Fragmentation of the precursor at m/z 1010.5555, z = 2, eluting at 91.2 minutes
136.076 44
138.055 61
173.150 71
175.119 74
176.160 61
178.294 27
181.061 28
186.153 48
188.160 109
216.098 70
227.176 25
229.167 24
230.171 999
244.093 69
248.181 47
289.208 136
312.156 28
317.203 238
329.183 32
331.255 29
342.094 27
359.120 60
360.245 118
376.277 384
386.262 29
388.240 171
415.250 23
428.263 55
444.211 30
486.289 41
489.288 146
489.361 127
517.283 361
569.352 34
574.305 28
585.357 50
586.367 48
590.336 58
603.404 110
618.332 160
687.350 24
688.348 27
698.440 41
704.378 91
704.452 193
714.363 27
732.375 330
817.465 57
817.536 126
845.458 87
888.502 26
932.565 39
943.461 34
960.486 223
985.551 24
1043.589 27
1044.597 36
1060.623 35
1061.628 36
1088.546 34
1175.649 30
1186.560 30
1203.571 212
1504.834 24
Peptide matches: {"[+229.1629]-SAETNIDQDITNLK[+229.1629]": "99%"}
PTMs: a TMT 6/10/11-plex tag on the N-terminus and a TMT 6/10/11-plex tag on K14; Molecular formula: C80[13C]8H148N20[15N]2O31; Calculated mass: 2019.0890 Da; Mass error: +3.7 ppm; Cleavages seen: 13 of 13; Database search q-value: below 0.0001; Organism: Mus musculus
Annotation: 216.098: int TN | 230.171: whole tag | 244.093: int DQ | 289.208: a1 | 317.203: b1 | 329.183: int TNI | 359.120: int DQD | 360.245: a2 | 376.277: y1 | 388.240: b2 | 444.211: int TNID | 489.288: a3 | 489.361: y2 | 517.283: b3 | 590.336: a4 | 603.404: y3 | 618.332: b4 | 704.378: a5 | 704.452: y4 | 714.363: b5-H2O | 732.375: b5 | 817.465: a6 | 817.536: y5 | 845.458: b6 | 932.565: y6 | 943.461: b7-NH3 | 960.486: b7 | 1043.589: y7-NH3 | 1060.623: y7 | 1061.628: y7 13C | 1088.546: b8 | 1175.649: y8 | 1203.571: b9

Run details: Derived from Mus musculus. Recorded for this sample: material: spinal cord, Triton X-100 insoluble fraction; extract: 0.5% Triton X-100 insoluble fraction. Proteins were proteolysed with trypsin. Data acquired on Orbitrap Fusion Lumos.